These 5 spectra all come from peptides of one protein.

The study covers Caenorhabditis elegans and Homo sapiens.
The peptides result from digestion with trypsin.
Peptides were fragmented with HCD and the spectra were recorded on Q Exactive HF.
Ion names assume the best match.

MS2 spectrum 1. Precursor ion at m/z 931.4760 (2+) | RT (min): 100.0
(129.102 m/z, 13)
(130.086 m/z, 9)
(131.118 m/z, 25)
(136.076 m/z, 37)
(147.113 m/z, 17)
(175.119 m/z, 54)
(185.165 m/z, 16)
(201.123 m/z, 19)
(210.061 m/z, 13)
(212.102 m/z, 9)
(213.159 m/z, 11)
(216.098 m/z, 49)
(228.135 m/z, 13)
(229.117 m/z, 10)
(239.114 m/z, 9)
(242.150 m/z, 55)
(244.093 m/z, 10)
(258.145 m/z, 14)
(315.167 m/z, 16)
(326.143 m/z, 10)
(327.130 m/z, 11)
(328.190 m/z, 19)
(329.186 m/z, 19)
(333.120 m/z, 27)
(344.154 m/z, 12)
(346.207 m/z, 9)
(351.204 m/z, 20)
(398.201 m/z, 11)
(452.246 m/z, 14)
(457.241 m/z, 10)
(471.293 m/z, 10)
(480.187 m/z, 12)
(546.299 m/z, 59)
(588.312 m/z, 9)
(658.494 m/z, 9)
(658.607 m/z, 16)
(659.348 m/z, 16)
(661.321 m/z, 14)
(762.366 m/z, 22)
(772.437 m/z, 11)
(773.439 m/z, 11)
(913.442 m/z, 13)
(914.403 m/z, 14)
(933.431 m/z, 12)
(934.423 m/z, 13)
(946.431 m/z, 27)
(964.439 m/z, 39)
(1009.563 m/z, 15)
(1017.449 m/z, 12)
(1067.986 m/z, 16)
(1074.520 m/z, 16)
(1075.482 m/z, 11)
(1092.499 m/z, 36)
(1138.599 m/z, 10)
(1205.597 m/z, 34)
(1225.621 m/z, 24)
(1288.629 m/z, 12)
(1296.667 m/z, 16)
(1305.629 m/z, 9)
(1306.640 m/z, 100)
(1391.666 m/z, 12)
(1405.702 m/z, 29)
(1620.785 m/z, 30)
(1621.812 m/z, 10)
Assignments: 175.119 -> y1, 546.299 -> y5, 661.321 -> y6, 762.366 -> y7, 964.439 -> y8, 1092.499 -> y9, 1205.597 -> y10, 1306.640 -> y11, 1405.702 -> y12, 1620.785 -> y14, 242.150 -> b2, 329.186 -> b3, 457.241 -> b4, 946.431 -> y8-H2O, 1075.482 -> y9-NH3, 1288.629 -> y11-H2O, 201.123 -> int VT, 216.098 -> int QS, 228.135 -> int QV, 315.167 -> int SQV, 326.143 -> int QSQ-H2O, 344.154 -> int QSQ
Sequences that fit:
1) LQSQVTLQW(ox)TDGNTVR [0.90]

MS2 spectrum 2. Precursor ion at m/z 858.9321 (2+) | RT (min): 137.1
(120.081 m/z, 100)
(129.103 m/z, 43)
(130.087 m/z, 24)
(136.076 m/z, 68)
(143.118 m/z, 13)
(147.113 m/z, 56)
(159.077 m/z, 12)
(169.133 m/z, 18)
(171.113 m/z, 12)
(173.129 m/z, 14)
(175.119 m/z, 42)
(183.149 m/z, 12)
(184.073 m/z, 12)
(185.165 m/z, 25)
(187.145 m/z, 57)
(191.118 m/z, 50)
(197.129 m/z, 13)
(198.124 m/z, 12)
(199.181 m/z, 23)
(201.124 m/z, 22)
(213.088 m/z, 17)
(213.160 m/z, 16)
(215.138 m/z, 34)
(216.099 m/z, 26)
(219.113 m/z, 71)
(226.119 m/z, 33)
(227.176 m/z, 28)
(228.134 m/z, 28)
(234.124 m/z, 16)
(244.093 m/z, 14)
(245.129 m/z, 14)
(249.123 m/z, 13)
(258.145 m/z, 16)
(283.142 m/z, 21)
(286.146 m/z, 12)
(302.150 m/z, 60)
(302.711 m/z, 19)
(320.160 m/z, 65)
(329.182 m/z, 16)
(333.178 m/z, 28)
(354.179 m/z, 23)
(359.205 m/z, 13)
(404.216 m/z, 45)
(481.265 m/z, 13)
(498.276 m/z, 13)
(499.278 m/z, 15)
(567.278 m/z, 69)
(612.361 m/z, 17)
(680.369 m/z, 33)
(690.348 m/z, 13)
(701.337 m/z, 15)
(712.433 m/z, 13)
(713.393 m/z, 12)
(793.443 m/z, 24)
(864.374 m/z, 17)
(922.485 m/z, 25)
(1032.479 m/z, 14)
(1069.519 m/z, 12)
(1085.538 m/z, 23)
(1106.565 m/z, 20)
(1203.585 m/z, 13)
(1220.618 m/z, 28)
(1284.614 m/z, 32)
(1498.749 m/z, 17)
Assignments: 147.113 -> y1, 333.178 -> y3, 404.216 -> y4, 567.278 -> y5, 680.369 -> y6, 793.443 -> y7, 922.485 -> y8, 1069.519 -> y9, 1284.614 -> y11, 1498.749 -> y13, 219.113 -> b2, 320.160 -> b3, 129.103 -> y1-H2O, 130.087 -> y1-NH3, 258.145 -> y2-H2O, 1220.618 -> y11-CH4SO, 690.348 -> y12-H2O^2, 302.150 -> b3-H2O, 191.118 -> a2, 187.145 -> int TL-CO, 197.129 -> int TL-H2O, 199.181 -> int LI-CO, 215.138 -> int TL, 216.099 -> int NT, 227.176 -> int LI, 228.134 -> int LN, 249.123 -> int FT, 329.182 -> int TLN, 120.081 -> F immonium, 136.076 -> Y immonium
Sequences that fit:
1) AFTLNTM(ox)ELIYAGEK [0.99]

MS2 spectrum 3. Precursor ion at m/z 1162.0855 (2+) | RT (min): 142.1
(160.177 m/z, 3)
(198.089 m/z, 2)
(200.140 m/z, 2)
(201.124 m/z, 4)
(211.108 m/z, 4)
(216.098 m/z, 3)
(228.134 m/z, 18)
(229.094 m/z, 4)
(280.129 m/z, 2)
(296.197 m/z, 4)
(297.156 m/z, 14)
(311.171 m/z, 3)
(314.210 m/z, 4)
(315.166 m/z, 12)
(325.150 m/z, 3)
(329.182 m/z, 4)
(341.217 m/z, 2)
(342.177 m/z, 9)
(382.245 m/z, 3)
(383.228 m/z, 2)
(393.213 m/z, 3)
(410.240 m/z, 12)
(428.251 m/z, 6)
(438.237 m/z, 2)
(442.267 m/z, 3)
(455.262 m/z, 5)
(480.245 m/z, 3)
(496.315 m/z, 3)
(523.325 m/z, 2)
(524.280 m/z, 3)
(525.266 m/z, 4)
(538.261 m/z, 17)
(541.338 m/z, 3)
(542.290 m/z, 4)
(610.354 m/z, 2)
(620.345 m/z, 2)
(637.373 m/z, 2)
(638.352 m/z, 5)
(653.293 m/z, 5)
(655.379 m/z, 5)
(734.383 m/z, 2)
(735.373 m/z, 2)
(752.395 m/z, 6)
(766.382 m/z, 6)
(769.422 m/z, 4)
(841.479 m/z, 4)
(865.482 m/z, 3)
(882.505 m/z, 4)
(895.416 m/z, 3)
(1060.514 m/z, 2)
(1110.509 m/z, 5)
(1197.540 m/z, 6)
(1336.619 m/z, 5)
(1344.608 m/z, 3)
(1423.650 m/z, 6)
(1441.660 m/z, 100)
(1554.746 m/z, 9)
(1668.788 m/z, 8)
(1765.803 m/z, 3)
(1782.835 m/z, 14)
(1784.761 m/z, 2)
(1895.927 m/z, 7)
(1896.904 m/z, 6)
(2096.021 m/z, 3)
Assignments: 538.261 -> y4, 653.293 -> y5, 895.416 -> y7, 1110.509 -> y9, 1197.540 -> y10, 1344.608 -> y11, 1441.660 -> y12, 1554.746 -> y13, 1668.788 -> y14, 1782.835 -> y15, 1895.927 -> y16, 2096.021 -> y18, 228.134 -> b2, 315.166 -> b3, 428.251 -> b4, 541.338 -> b5, 655.379 -> b6, 769.422 -> b7, 882.505 -> b8, 1423.650 -> y12-H2O, 1765.803 -> y15-NH3, 211.108 -> b2-NH3, 297.156 -> b3-H2O, 410.240 -> b4-H2O, 523.325 -> b5-H2O, 637.373 -> b6-H2O, 638.352 -> b6-NH3, 752.395 -> b7-NH3, 865.482 -> b8-NH3, 200.140 -> a2, 198.089 -> int QS-H2O, 201.124 -> int SL, 216.098 -> int QS, 229.094 -> int NN, 296.197 -> int SLL-H2O, 311.171 -> int QSL-H2O, 314.210 -> int SLL, 329.182 -> int QSL, 341.217 -> int LLN, 342.177 -> int LNN, 442.267 -> int QSLL, 455.262 -> int LLNN
Sequences that fit:
1) VQSLLNNIPFSSQEIDRFES [0.99]

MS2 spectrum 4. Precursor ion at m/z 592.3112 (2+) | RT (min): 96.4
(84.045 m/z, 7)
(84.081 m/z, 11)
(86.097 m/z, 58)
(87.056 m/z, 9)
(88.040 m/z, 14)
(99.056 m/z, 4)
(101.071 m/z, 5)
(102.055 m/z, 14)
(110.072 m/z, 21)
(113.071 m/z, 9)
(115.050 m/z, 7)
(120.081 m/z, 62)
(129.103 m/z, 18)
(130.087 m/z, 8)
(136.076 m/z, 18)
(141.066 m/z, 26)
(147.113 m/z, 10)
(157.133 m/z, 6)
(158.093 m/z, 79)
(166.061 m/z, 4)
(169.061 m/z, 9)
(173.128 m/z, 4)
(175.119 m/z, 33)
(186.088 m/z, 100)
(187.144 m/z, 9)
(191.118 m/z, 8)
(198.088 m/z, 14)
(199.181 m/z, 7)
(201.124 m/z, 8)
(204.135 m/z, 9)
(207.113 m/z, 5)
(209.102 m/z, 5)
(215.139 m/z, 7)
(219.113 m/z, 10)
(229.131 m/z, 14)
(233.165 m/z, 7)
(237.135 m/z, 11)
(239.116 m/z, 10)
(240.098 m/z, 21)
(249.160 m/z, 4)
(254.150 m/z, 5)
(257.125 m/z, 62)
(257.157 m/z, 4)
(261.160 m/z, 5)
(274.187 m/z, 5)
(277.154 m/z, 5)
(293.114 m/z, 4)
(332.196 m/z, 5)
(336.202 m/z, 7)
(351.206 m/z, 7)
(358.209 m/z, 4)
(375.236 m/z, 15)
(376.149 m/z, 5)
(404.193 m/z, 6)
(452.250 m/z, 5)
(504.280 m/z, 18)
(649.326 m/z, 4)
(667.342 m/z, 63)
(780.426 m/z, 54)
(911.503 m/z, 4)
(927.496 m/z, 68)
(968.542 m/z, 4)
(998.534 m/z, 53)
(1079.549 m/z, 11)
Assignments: 175.119 -> y1, 274.187 -> y2, 375.236 -> y3, 504.280 -> y4, 667.342 -> y5, 780.426 -> y6, 927.496 -> y7, 998.534 -> y8, 186.088 -> b2, 257.125 -> b3, 404.193 -> b4, 358.209 -> y3-NH3, 649.326 -> y5-H2O, 169.061 -> b2-NH3, 239.116 -> b3-H2O, 240.098 -> b3-NH3, 87.056 -> a1, 158.093 -> a2, 229.131 -> a3, 173.128 -> int TV-CO, 191.118 -> int AF-CO, 201.124 -> int TV, 219.113 -> int AF, 233.165 -> int FL-CO, 249.160 -> int LY-CO, 261.160 -> int FL, 277.154 -> int LY, 293.114 -> int YE, 332.196 -> int AFL, 84.045 -> E-H2O immonium, 86.097 -> L/I immonium, 102.055 -> E immonium, 120.081 -> F immonium, 136.076 -> Y immonium
Sequences that fit:
1) NAAFLYETVR [0.99]

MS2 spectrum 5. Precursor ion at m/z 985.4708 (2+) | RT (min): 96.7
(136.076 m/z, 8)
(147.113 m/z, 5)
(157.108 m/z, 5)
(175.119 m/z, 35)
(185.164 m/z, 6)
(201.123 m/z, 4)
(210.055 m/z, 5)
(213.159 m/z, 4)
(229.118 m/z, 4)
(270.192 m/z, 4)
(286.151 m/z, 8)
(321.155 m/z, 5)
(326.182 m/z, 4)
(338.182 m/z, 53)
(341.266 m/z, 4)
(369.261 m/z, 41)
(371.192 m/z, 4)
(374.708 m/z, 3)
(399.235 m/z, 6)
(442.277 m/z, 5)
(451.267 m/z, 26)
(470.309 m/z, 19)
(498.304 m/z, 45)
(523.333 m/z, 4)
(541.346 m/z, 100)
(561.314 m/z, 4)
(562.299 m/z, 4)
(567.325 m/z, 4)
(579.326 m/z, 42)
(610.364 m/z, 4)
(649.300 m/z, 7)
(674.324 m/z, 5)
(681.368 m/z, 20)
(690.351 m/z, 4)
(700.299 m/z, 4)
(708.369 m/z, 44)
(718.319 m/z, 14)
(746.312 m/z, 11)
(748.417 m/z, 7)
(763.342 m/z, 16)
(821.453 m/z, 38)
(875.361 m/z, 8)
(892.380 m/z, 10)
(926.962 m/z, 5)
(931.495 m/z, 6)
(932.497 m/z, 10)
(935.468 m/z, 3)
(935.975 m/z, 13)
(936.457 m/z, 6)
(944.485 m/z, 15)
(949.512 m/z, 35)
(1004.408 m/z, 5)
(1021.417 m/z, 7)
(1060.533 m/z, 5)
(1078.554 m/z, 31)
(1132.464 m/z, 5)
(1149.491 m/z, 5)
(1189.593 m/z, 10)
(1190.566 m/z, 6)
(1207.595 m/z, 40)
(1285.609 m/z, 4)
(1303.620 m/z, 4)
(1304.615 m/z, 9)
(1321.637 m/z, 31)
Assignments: 175.119 -> y1, 338.182 -> y2, 451.267 -> y3, 579.326 -> y4, 708.369 -> y5, 821.453 -> y6, 949.512 -> y7, 1078.554 -> y8, 1207.595 -> y9, 1321.637 -> y10, 213.159 -> b2, 369.261 -> b3, 498.304 -> b4, 649.300 -> b5, 763.342 -> b6, 892.380 -> b7, 1149.491 -> b9, 157.108 -> y1-H2O, 321.155 -> y2-NH3, 561.314 -> y4-H2O, 562.299 -> y4-NH3, 690.351 -> y5-H2O, 931.495 -> y7-H2O, 1060.533 -> y8-H2O, 1189.593 -> y9-H2O, 1190.566 -> y9-NH3, 1303.620 -> y10-H2O, 1304.615 -> y10-NH3, 746.312 -> b6-NH3, 875.361 -> b7-NH3, 1004.408 -> b8-NH3, 1132.464 -> b9-NH3, 185.164 -> a2, 341.266 -> a3, 470.309 -> a4, 270.192 -> int LR, 286.151 -> int RE, 371.192 -> int EQL, 399.235 -> int LRE, 136.076 -> Y immonium
Sequences that fit:
1) VLREC(triox)NEEQLEQIYR [0.90]

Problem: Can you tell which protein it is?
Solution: Vitellogenin-6 (vit-6, P18948, Caenorhabditis elegans).